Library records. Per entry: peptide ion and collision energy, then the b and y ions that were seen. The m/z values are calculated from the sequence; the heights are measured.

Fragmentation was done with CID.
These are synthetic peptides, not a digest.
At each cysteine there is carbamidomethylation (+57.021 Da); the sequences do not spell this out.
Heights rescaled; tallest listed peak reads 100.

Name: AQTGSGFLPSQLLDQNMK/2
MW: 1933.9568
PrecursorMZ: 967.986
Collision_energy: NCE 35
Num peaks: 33
392.196 2 y3
502.226 1 b6
520.255 4 y4
587.300 5 y10(2+)
635.282 10 y5
649.294 2 b7
717.376 1 y12(2+)
745.887 12 y13(2+)
748.366 7 y6
762.378 12 b8
789.403 1 y14(2+)
817.914 2 y15(2+)
859.431 3 b9
861.450 8 y7
868.438 17 y16(2+)
932.467 1 y17(2+)
946.463 1 b10
989.508 2 y8
1074.521 3 b11
1076.541 3 y9
1173.593 100 y10
1187.605 2 b12
1286.677 22 y11
1300.690 5 b13
1415.717 4 b14
1433.746 3 y12
1490.767 5 y13
1543.775 1 b15
1577.799 2 y14
1634.821 2 y15
1657.818 1 b16
1735.868 2 y16
1788.859 1 b17

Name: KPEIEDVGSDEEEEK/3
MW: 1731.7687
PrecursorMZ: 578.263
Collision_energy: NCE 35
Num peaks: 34
226.155 3 b2
276.155 6 y2
332.145 1 y5(2+)
355.198 4 b3
356.679 5 b6(2+)
389.659 4 y6(2+)
405.198 5 y3
406.213 18 b7(2+)
433.175 15 y7(2+)
434.724 11 b8(2+)
461.685 44 y8(2+)
468.282 6 b4
478.240 10 b9(2+)
511.220 11 y9(2+)
534.241 14 y4
535.754 21 b10(2+)
568.733 9 y10(2+)
597.324 6 b5
600.275 11 b11(2+)
633.254 5 y11(2+)
663.283 19 y5
664.796 12 b12(2+)
689.796 6 y12(2+)
712.351 100 b6
729.318 10 b13(2+)
754.318 23 y13(2+)
778.310 15 y6
793.839 28 b14(2+)
802.844 25 y14(2+)
811.420 37 b7
865.342 11 y7
868.441 7 b8
922.364 26 y8
955.473 1 b9

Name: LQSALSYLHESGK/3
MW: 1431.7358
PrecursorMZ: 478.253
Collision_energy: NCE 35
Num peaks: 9
242.150 12 b2
460.727 5 y8(2+)
517.269 5 y9(2+)
552.788 9 y10(2+)
557.268 2 y5
596.304 100 y11(2+)
660.333 8 y12(2+)
670.352 1 y6
920.447 1 y8

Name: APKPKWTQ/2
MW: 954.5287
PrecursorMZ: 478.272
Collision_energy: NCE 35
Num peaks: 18
147.076 7 y1
169.097 9 b2
248.124 6 y2
261.674 1 b5(2+)
297.192 20 b3
330.179 1 y5(2+)
354.713 3 b6(2+)
394.245 87 b4
405.237 9 b7(2+)
434.203 20 y3
442.753 59 y7(2+)
522.340 5 b5
562.298 3 y4
659.351 100 y5
708.419 10 b6
787.446 18 y6
809.467 21 b7
884.499 2 y7

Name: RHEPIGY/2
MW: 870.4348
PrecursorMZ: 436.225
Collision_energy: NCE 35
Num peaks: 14
182.081 34 y1
239.103 62 y2
260.635 32 b4(2+)
294.167 41 b2
317.177 61 b5(2+)
345.688 78 b6(2+)
352.187 7 y3
358.174 2 y6(2+)
423.210 82 b3
449.239 53 y4
520.263 12 b4
578.282 14 y5
633.347 100 b5
690.368 38 b6